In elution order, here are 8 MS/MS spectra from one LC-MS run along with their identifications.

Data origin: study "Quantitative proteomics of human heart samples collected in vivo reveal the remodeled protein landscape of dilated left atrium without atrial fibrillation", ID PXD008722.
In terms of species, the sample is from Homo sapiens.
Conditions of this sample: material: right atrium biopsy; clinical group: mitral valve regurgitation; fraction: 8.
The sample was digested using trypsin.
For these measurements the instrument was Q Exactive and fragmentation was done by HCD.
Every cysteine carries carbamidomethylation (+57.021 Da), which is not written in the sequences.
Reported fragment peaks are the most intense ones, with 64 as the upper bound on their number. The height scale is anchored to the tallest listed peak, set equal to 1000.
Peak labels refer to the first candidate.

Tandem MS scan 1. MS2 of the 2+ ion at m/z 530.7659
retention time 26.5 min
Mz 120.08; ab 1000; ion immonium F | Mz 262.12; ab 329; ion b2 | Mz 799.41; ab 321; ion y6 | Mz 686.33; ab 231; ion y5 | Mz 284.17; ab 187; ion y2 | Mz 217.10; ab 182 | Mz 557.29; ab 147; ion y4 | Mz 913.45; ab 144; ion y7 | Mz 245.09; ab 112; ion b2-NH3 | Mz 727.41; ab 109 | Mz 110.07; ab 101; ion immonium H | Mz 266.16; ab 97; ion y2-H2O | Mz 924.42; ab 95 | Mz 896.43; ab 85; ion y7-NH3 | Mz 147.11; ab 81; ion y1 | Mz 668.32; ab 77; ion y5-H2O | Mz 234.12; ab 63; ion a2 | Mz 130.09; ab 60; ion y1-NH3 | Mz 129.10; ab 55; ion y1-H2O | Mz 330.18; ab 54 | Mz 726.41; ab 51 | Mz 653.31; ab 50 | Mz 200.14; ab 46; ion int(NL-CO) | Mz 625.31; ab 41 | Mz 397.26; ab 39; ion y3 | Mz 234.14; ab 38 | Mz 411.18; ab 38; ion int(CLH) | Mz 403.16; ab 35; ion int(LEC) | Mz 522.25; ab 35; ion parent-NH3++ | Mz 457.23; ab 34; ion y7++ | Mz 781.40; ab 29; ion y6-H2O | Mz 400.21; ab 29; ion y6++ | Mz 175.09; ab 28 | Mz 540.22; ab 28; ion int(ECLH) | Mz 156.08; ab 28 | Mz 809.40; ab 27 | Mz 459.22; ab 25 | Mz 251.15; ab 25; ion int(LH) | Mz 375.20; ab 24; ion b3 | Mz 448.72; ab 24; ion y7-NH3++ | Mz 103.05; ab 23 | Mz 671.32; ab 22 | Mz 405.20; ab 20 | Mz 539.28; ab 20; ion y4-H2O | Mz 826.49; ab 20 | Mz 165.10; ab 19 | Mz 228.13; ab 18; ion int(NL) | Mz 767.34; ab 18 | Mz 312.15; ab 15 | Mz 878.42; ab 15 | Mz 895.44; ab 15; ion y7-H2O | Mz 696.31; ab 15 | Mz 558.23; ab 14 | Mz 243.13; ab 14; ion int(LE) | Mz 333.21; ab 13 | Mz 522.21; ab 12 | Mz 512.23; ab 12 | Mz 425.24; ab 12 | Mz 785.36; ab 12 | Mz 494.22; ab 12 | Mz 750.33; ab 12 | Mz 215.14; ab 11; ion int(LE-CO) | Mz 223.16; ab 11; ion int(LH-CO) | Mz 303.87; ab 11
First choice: FNLECLHK
Assignment confidence: secure, 99%
Precursor error: +0.1 ppm | Source protein: Indolethylamine N-methyltransferase (INMT, O95050)

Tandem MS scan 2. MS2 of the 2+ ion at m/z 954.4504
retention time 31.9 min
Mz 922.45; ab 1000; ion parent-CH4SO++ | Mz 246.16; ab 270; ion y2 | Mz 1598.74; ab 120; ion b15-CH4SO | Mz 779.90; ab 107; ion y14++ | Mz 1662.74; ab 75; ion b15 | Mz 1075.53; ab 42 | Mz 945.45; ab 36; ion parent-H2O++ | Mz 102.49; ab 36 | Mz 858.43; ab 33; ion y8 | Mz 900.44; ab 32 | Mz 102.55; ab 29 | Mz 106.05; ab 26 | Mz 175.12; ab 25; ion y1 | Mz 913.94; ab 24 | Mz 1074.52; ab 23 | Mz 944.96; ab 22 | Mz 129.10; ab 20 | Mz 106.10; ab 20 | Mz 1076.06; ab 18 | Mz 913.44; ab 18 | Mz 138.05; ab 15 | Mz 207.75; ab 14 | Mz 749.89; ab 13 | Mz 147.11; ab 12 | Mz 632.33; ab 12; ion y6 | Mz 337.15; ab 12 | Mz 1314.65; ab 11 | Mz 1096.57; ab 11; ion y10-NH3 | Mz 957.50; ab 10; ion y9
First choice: SM[Oxidation]DNMTVRVPETVADAR
Assignment confidence: probable, 90%
Precursor error: -0.8 ppm | Source protein: Adrenodoxin, mitochondrial (FDX1, P10109)

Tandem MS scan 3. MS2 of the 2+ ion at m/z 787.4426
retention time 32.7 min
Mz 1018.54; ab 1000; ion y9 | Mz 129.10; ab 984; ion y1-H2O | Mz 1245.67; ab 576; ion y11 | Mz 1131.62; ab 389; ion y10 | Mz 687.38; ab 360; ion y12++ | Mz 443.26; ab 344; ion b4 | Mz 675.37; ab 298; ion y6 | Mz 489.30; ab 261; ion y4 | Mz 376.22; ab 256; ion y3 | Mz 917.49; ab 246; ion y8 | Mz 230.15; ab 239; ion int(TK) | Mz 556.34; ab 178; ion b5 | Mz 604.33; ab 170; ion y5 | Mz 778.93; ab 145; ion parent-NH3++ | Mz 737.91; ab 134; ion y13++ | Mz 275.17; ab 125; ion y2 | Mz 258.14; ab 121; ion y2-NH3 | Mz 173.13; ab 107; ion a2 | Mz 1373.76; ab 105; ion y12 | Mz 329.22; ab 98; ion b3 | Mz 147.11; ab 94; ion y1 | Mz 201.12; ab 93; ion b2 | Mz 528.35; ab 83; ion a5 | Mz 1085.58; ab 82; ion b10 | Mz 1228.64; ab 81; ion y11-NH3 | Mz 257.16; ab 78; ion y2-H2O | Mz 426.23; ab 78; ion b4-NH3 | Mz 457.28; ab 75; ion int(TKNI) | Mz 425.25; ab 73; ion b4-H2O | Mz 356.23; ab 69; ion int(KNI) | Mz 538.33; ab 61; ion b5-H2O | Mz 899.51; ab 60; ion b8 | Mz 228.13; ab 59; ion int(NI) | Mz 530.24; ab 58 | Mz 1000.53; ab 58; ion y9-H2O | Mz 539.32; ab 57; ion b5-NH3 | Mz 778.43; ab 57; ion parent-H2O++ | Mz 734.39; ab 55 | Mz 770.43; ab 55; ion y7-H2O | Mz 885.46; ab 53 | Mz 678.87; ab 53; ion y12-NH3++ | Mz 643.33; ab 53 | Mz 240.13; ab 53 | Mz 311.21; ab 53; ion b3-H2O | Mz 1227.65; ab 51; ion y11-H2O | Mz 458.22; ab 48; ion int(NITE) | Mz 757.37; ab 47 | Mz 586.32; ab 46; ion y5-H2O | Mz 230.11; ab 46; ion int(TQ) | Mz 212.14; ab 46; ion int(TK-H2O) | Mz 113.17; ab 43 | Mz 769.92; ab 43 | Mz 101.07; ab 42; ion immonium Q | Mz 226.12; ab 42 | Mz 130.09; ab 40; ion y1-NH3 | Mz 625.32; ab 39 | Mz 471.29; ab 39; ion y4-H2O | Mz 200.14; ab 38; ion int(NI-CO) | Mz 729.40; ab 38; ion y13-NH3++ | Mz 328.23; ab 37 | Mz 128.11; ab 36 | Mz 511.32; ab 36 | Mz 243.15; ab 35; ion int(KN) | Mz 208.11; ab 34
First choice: VTKNITEIADLTQK
Assignment confidence: secure, 99%
Precursor error: -1.0 ppm | Source protein: Troponin I, cardiac muscle (TNNI3, P19429)

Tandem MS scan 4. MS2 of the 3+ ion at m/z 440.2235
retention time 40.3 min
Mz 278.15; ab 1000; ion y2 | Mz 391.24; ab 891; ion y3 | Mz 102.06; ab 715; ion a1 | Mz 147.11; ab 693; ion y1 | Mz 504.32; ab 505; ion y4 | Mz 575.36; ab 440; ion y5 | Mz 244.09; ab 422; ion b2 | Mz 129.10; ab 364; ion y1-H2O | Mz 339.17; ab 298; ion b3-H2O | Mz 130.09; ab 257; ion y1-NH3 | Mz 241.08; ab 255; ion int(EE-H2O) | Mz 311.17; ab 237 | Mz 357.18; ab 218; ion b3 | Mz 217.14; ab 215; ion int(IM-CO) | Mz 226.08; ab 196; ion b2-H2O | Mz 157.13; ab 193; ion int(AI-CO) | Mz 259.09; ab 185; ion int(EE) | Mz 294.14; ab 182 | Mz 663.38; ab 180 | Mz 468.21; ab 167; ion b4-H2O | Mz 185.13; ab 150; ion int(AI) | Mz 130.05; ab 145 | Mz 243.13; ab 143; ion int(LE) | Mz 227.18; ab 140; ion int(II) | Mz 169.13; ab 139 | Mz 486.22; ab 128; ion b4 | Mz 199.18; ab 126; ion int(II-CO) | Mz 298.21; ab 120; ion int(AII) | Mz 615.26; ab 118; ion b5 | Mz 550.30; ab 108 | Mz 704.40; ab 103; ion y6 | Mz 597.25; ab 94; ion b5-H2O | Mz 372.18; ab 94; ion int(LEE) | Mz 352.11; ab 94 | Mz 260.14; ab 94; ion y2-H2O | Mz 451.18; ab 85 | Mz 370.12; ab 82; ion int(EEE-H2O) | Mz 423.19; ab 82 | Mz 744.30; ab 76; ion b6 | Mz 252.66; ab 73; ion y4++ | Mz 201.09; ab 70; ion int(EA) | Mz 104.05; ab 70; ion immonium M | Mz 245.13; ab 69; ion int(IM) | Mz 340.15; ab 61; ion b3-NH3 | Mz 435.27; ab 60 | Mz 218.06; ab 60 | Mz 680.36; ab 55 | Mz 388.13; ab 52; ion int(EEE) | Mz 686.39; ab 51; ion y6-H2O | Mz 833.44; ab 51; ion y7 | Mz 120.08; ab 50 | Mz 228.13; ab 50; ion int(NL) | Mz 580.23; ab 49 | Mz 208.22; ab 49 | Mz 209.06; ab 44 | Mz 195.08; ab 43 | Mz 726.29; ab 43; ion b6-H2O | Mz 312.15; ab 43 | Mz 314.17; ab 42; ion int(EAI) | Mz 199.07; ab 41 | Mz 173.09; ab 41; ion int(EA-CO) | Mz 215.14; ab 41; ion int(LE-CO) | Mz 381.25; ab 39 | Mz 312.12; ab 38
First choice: ENLEEEAIIMK
Assignment confidence: secure, 99%
Precursor error: +0.0 ppm | Source protein: NADH dehydrogenase [ubiquinone] 1 alpha subcomplex subunit 13 (NDUFA13, Q9P0J0)

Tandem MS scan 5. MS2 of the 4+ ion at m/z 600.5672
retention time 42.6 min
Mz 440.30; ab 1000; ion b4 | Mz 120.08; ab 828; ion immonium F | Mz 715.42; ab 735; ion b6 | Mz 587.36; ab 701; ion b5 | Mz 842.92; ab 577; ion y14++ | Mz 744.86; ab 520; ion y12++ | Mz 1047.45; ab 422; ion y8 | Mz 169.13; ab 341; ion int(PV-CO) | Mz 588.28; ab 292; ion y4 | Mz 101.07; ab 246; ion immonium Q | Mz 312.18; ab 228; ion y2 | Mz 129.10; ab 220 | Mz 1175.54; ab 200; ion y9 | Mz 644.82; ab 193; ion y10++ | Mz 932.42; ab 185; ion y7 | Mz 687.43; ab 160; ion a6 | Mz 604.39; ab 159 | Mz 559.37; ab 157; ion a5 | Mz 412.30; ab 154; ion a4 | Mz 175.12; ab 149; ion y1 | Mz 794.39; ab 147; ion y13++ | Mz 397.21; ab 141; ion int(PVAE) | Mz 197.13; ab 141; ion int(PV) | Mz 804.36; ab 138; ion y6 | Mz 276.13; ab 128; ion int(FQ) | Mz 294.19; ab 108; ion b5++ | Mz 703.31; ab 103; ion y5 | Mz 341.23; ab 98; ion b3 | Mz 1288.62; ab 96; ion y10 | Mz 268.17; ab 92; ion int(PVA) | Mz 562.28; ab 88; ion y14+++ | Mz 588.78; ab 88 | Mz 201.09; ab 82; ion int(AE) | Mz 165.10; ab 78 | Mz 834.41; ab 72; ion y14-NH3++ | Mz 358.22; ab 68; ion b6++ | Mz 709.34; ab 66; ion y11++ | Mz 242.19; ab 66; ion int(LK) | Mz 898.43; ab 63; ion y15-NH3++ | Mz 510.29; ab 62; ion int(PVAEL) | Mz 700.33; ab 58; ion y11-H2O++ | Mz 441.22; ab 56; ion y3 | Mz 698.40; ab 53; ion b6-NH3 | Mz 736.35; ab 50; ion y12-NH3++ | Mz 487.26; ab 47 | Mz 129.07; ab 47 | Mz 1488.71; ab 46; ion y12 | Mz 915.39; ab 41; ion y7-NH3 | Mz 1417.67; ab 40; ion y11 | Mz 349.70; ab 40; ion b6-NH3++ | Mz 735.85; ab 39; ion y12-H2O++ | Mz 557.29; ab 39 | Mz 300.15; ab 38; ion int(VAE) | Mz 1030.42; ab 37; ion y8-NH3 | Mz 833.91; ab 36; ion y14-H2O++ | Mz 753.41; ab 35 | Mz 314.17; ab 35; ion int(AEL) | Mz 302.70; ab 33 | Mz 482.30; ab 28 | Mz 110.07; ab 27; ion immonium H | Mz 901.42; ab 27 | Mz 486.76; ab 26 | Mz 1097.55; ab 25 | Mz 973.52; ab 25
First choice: RALVFQPVAELKDQTDFEHR
Assignment confidence: secure, 99%
Precursor error: +0.1 ppm | Source protein: ATP-dependent 6-phosphofructokinase, muscle type (PFKM, P08237)

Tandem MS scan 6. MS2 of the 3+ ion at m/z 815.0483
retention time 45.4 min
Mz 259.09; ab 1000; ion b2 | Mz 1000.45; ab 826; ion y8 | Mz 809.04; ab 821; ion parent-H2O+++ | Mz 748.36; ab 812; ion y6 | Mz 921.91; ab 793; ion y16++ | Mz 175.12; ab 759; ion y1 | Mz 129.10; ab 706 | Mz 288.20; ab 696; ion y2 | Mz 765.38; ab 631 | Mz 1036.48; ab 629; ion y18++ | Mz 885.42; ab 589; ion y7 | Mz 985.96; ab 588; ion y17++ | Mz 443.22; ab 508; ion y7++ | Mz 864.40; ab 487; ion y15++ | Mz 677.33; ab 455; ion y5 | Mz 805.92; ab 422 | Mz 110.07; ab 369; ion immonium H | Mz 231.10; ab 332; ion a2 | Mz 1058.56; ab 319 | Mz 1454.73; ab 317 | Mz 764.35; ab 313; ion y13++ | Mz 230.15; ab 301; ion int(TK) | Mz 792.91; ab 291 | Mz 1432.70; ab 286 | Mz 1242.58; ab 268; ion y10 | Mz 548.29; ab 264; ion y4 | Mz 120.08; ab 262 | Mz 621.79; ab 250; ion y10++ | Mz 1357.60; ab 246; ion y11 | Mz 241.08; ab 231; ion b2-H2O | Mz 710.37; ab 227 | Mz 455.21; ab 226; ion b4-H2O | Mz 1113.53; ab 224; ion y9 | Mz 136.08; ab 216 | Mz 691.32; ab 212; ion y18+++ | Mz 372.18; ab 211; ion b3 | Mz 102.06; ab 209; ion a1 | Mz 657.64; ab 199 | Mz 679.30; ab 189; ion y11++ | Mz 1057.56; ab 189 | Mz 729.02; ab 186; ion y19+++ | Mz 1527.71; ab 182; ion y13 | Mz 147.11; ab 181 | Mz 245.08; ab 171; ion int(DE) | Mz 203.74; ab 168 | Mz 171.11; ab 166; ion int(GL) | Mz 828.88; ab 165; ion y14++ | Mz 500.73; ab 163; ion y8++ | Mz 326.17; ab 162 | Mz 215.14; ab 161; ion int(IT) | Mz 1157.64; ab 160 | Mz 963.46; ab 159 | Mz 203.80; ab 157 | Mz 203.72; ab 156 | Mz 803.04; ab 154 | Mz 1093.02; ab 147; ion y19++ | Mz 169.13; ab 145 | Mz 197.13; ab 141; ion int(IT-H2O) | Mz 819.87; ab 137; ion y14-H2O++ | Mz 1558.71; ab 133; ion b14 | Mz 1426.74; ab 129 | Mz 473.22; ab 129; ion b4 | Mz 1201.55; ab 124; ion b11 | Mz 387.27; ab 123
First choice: EEITKDAEGLDEIDHAEMELR
Assignment confidence: secure, 99%
Precursor error: +0.4 ppm | Source protein: Plasma membrane calcium-transporting ATPase 4 (ATP2B4, P23634)

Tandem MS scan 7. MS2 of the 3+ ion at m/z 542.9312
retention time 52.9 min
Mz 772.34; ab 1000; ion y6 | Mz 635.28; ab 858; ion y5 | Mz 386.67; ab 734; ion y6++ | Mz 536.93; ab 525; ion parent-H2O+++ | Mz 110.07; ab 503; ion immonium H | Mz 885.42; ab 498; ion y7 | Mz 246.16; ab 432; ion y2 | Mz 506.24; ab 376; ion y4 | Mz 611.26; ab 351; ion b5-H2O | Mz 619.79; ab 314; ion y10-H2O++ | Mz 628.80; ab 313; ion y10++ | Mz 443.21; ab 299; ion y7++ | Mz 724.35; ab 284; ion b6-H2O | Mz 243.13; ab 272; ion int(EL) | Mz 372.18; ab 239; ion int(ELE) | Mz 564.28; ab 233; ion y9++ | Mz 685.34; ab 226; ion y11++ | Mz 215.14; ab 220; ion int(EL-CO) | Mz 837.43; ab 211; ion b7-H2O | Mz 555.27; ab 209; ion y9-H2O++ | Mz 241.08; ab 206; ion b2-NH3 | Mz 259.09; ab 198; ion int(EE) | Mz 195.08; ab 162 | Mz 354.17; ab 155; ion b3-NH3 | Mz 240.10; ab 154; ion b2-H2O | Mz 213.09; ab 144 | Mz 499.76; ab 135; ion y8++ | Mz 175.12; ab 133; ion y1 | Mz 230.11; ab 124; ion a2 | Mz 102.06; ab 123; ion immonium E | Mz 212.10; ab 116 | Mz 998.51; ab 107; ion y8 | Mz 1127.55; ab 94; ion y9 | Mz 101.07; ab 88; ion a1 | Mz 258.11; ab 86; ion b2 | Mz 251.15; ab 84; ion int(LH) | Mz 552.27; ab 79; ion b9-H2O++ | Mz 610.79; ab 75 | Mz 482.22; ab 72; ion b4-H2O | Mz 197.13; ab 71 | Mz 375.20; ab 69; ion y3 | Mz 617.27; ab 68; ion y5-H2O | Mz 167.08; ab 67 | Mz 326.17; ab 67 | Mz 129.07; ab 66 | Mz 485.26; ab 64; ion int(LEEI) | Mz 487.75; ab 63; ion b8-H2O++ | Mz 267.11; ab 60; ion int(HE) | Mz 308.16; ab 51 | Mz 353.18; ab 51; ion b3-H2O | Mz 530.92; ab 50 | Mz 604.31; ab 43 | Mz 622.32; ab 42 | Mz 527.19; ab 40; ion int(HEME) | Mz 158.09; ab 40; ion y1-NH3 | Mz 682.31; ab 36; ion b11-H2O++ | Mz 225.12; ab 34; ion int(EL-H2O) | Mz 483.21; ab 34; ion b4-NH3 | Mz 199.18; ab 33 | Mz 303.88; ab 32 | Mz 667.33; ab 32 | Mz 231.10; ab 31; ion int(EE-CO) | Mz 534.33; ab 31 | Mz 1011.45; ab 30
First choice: QELEEILHEMEAR
Assignment confidence: secure, 99%
Precursor error: -0.1 ppm | Source protein: Myosin-11 (MYH11, P35749)

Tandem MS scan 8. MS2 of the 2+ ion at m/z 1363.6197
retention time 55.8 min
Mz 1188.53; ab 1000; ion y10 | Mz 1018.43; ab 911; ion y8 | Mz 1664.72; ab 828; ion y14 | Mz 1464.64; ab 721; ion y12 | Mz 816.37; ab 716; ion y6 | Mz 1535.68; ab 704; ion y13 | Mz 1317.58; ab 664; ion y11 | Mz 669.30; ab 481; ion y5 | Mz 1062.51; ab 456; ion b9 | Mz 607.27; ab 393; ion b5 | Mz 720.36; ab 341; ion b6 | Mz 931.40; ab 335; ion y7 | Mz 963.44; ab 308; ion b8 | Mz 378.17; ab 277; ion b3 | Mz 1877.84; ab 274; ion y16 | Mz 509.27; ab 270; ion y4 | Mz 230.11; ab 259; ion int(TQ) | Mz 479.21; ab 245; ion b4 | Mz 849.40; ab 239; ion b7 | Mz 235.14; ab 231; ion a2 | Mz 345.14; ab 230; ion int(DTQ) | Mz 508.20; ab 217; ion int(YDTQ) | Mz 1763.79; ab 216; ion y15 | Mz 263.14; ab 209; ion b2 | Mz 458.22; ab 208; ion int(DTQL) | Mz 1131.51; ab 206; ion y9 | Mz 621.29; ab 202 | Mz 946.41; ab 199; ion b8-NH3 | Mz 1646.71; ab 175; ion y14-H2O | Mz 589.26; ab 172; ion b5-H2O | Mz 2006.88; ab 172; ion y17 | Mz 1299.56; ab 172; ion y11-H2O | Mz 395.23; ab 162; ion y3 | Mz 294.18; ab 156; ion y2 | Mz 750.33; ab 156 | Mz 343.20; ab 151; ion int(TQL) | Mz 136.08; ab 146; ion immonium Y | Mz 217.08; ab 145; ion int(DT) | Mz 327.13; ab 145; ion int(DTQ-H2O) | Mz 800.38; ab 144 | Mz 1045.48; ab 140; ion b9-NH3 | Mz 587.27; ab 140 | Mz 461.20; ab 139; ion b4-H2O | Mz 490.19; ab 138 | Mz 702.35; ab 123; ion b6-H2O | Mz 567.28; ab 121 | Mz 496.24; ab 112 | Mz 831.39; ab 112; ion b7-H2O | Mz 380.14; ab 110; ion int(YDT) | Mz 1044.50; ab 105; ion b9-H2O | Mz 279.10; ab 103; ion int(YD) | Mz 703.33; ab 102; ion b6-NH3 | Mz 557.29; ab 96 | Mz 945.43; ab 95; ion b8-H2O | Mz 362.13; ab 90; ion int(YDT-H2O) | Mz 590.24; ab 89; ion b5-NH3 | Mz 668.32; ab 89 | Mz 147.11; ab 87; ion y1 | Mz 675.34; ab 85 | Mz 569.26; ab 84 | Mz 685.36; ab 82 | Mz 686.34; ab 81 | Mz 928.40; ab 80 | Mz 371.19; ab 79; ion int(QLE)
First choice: VYDTQLENVEAFEGLSDFCNTFK
Assignment confidence: secure, 99%
Precursor error: +1.1 ppm | Source protein: Dysferlin (DYSF, O75923)